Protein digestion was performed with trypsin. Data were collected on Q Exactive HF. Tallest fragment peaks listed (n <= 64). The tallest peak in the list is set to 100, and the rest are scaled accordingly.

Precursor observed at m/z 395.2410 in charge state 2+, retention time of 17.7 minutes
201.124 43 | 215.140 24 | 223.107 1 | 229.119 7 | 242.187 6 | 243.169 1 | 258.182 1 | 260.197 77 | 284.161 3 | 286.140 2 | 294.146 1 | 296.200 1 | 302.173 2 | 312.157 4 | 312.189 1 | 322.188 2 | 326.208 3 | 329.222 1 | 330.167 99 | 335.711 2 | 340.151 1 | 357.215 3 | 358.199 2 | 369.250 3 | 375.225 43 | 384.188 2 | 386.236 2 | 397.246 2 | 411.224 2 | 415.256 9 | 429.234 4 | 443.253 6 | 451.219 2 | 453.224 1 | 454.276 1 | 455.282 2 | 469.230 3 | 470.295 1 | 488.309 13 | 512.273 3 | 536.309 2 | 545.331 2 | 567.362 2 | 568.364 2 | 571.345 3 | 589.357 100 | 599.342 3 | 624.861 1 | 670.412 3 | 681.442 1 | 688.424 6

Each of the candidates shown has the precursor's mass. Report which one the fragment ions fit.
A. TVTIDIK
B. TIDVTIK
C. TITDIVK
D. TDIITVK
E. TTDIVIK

Answer: A (TVTIDIK). b and y ions that find a matching peak: 8 for A, 5 for B, 2 for C, 3 for D and 2 for E.

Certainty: confident
Annotation: b2 = 201.124, TI internal = 215.140, ID internal = 229.119, y2-H2O = 242.187, y2-NH3 = 243.169, y2 = 260.197, b3-H2O = 284.161, b3 = 302.173, TID-H2O internal = 312.157, TID internal = 330.167, y6-H2O 2+ = 335.711, y3-H2O = 357.215, y3-NH3 = 358.199, y3 = 375.225, precursor-H2O 2+ = 386.236, b4-H2O = 397.246, b4 = 415.256, VTID internal = 429.234, TIDI internal = 443.253, y4-H2O = 470.295, y4 = 488.309, b5-H2O = 512.273, y5-H2O = 571.345, y5 = 589.357, y6-H2O = 670.412, y6 = 688.424